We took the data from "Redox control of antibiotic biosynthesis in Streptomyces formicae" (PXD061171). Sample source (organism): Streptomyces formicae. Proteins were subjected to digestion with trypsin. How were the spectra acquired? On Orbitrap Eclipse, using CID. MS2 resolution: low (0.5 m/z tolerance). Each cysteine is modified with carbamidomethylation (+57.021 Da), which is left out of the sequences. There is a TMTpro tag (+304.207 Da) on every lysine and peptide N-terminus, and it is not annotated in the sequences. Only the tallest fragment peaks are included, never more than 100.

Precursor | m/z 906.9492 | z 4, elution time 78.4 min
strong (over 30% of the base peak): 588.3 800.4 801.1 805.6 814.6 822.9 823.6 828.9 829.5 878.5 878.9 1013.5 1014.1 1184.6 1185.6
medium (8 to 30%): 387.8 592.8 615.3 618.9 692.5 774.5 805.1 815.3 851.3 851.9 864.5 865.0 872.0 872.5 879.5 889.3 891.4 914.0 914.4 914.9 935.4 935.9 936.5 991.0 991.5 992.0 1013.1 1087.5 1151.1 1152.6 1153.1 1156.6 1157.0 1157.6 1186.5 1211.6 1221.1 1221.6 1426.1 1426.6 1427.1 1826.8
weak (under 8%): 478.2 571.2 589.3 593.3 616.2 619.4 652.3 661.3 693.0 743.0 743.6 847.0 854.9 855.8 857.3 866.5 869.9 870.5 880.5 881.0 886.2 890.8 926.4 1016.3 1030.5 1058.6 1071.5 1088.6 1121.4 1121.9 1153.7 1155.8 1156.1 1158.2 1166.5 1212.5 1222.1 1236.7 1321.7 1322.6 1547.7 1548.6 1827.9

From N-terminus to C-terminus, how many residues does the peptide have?
It has 30 residues.

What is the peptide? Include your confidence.
  TRPDWYLFTDGVAPGPPEHPGETPDQVGER (99%)

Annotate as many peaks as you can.
387.8,b4 2+
571.2,y5-NH3
588.3,y5
589.3,y5 iso1
592.8,y11 2+
618.9,b7 2+
661.3,y12 2+
692.5,b8 2+
743.0,b9 2+
774.5,b4
800.4,y7
814.6,b19 3+
822.9,y15 2+
828.9,b11 2+
851.3,y16 2+
878.5,b12 2+
889.3,y25 3+
914.4,b13 2+
926.4,y18-H2O 2+
935.4,y18 2+
991.0,b15 2+
1013.5,y20 2+ or b25 3+
1030.5,y9
1087.5,y10
1088.6,y10 iso1
1121.4,y22 2+
1151.1,b29 3+
1152.6,b18 2+
1166.5,y11-H2O
1184.6,y11
1185.6,y11 iso1
1221.1,b19 2+
1236.7,b7
1321.7,y12
1322.6,y12 iso1
1426.6,y26 2+
1547.7,y14
1548.6,y14 iso1
1826.8,b13
1827.9,b13 iso1

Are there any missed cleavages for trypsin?
There are none.

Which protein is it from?
Putative phosphoglycerate mutase family protein (KY5_6590c, A0A291QJ76), residues 96 to 125.

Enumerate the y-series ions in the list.
y5, y7, y9, y10, y11, y12, y14, y15, y16, y18, y22, y25 and y26.

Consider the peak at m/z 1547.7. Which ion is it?
m/z 1547.7: y14, the last 14 residues (PEHPGETPDQVGER), charge 1+.